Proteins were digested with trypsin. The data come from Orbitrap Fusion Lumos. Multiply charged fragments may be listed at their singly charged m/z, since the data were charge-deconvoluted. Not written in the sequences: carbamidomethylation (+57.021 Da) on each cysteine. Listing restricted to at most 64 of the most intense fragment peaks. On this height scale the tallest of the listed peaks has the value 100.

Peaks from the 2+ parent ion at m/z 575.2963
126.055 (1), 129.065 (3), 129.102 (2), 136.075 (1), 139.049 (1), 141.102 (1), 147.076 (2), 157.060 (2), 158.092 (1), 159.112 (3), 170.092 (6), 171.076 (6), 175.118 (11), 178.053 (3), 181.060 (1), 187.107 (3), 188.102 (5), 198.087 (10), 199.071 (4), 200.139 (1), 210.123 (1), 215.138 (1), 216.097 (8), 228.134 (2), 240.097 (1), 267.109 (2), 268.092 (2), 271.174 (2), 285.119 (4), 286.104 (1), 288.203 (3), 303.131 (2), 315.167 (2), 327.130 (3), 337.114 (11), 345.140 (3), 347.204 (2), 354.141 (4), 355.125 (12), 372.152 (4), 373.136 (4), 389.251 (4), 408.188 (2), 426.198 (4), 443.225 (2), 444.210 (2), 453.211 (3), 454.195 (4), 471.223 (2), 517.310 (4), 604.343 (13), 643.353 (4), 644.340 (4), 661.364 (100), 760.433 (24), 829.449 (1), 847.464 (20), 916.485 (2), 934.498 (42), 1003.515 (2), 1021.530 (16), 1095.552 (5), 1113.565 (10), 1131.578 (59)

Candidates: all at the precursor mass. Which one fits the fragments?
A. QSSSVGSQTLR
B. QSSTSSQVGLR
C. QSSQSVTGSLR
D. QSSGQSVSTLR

A

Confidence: secure, 99%
Marked peaks: 158.092 -> y1-NH3; 159.112 -> internal-SV-CO; 175.118 -> y1; 187.107 -> internal-SV; 188.102 -> a2; 198.087 -> b2-H2O; 199.071 -> b2-NH3; 215.138 -> internal-TL; 216.097 -> b2; 271.174 -> y2-NH3; 285.119 -> b3-H2O; 286.104 -> b3-NH3; 288.203 -> y2; 303.131 -> b3; 372.152 -> b4-H2O; 373.136 -> b4-NH3; 389.251 -> y3; 471.223 -> b5-H2O; 517.310 -> y4; 604.343 -> y5; 643.353 -> y6-H2O; 644.340 -> y6-NH3; 661.364 -> y6; 760.433 -> y7; 829.449 -> y8-H2O; 847.464 -> y8; 916.485 -> y9-H2O; 934.498 -> y9; 1003.515 -> y10-H2O; 1021.530 -> y10